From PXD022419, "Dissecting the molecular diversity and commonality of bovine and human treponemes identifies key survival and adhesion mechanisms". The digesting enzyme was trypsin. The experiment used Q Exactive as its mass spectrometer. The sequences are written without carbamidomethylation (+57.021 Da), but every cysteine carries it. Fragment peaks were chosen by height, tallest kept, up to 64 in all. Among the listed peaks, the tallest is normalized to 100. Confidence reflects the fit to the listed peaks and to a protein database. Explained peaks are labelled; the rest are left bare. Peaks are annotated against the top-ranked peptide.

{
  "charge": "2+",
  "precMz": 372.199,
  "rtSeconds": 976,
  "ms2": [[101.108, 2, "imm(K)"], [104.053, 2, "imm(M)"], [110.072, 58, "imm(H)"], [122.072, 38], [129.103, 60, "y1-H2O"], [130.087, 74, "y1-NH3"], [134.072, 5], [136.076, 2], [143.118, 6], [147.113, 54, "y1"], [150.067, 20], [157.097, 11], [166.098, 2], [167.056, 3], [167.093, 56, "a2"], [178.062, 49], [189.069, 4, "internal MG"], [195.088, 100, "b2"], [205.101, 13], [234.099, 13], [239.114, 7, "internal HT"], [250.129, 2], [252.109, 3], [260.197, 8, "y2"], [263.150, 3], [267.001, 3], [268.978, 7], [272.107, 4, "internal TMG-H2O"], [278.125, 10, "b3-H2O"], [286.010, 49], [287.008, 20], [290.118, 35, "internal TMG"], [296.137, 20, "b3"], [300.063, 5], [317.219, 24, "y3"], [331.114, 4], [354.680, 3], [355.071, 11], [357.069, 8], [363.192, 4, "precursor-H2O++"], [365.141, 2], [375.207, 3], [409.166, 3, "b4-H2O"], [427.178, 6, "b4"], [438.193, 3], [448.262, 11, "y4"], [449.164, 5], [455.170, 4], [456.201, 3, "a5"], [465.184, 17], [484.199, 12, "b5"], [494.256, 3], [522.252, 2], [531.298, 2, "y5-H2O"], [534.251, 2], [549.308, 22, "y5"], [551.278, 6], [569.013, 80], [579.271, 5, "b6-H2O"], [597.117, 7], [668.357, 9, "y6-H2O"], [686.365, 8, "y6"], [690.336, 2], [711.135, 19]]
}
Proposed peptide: GHTMGLK
ID confidence: confident, 99%
PTMs: none
Elemental formula: C31H54N10O9S
Monoisotopic mass: 742.3796 Da
Matched intensity: 58%
Cleavages seen: 6 of 6
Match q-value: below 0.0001
Protein match: Transcription elongation factor GreA (greA, A0A0B7GV08)
Precursor neutral mass: 742.383 Da
Order not shown by the fragments: none